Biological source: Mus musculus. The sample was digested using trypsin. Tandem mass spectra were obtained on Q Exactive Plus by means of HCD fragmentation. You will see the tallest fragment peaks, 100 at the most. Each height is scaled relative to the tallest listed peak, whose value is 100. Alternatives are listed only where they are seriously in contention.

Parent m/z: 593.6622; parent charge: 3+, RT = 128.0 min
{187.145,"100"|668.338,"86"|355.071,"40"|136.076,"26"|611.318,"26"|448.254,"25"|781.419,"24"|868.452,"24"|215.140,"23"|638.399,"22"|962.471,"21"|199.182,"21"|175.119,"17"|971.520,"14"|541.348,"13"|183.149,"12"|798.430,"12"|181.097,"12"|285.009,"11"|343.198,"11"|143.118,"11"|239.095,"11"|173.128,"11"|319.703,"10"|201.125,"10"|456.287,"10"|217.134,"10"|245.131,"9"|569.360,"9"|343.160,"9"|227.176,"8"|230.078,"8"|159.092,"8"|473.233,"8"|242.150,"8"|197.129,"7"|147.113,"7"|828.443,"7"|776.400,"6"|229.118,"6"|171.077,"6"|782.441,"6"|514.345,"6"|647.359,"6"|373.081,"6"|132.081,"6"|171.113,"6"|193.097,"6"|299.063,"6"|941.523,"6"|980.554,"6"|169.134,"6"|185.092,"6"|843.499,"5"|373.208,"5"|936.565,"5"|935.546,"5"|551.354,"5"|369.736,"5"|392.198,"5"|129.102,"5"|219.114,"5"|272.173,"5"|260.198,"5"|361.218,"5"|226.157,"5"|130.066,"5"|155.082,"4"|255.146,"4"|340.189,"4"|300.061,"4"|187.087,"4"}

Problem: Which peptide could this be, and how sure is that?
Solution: TLQLLNDLSIGYSSVR
Posterior probability: 0.99

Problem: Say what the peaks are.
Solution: a2 187.145 | y6 668.338 | Y immonium 136.076 | y5 611.318 | y4 448.254 | y7 781.419 | y8 868.452 | b2 215.140 | internal-LL-CO 199.182 | y1 175.119 | b7 798.430 | b3 343.198 | internal-IG-CO 143.118 | internal-LS-CO 173.128 | internal-LS 201.125 | b4 456.287 | b5 569.360 | internal-LND 343.160 | internal-LL 227.176 | internal-ND 230.078 | internal-LQ 242.150 | b2-H2O 197.129 | internal-DL 229.118 | internal-IG 171.113 | b9-H2O 980.554 | b5-H2O 551.354 | y3 361.218

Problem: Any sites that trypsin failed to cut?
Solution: None.

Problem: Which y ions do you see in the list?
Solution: y1, y3, y4, y5, y6, y7 and y8.

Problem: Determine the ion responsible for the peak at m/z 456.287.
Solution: The peak at m/z 456.287 is b4: the first 4 residues (TLQL), charge 1+.

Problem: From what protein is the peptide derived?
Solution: Exportin-7 (Xpo7, Q9EPK7), residues 613 to 628.